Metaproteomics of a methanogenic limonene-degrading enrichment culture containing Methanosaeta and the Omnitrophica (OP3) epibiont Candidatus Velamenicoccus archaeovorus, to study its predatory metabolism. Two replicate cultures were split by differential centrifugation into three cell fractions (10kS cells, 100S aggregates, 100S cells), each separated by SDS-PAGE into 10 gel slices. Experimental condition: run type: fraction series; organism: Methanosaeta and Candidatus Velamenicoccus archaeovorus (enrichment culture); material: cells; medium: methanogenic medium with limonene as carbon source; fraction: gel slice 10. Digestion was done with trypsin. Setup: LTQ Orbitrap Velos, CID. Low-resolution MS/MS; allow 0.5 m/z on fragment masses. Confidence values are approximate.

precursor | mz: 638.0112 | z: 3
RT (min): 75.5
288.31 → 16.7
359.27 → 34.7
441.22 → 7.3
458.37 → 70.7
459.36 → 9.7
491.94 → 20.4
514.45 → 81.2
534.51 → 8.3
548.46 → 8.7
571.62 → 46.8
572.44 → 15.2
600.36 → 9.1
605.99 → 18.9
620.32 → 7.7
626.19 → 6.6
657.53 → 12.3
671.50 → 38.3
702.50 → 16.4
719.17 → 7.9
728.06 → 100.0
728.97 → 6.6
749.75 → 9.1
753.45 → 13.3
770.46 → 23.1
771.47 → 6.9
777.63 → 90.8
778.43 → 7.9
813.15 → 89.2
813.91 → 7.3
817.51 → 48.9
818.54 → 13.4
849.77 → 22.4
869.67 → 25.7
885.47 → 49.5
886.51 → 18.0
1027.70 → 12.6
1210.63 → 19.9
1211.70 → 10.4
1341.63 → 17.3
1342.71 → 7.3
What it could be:
* TLAENAGLDPIDMLVALR - almost certain
Theoretical neutral mass: 1911.0135 Da; Bond coverage: 13 of 17; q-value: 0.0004; Precursor neutral mass: 1911.012 Da; Stretches of unproven order: T1-L2, A3-E4, N5-A6, G7-L8
Fragment assignments:
728.06: b14^2+
777.63: b15^2+
813.15: b16^2+
514.45: y9^2+
458.37: y4
885.47: b9
817.51: y7
571.62: y5 or y10^2+
671.50: b13^2+
359.27: y3
869.67: b17^2+
770.46: b8
849.77: y16^2+
491.94: b10^2+
1210.63: b12
605.99: b12^2+
886.51: b9 isotope
1341.63: b13
288.31: y2
702.50: y6
818.54: y7 isotope
753.45: b8-17
1027.70: y9
1211.70: b12 isotope
459.36: y4 isotope
600.36: b6
749.75: y14^2+
548.46: b11^2+
719.17: b14-18^2+
441.22: y4-17
1342.71: b13 isotope
771.47: b8 isotope